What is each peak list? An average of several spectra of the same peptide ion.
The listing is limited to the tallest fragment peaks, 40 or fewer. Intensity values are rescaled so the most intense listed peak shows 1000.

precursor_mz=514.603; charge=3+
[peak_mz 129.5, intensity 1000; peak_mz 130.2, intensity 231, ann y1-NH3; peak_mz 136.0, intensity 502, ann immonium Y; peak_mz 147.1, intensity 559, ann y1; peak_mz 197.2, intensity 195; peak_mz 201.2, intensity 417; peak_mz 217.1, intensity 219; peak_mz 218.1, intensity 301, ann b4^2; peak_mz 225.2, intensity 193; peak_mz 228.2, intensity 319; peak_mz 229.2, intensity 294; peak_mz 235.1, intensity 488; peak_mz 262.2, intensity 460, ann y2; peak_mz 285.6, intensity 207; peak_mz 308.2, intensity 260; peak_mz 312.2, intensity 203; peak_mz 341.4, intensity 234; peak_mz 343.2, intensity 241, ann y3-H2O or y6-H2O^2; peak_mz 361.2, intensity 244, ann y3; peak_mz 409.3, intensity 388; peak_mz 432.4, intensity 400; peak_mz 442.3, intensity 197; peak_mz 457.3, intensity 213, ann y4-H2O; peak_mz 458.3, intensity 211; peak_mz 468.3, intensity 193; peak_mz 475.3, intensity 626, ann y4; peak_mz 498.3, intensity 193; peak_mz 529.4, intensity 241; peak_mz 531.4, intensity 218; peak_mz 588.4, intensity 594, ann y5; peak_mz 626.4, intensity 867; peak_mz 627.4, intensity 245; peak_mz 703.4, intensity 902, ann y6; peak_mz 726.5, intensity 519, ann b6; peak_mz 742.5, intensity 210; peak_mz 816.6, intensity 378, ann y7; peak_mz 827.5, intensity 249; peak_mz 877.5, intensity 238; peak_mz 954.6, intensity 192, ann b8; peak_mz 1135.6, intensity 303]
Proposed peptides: {"LPHSYQLDINVDK": "99%"}
Chemical formula: C69H108N18O22
Monoisotopic mass: 1540.7886 Da
Matched intensity: 42%
Order taken from the database: L1-S4, Y5-Q6

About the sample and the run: The sample comes from Zea mays. The method of fragmentation was HCD. Expect fragment mass errors of up to 0.5 m/z.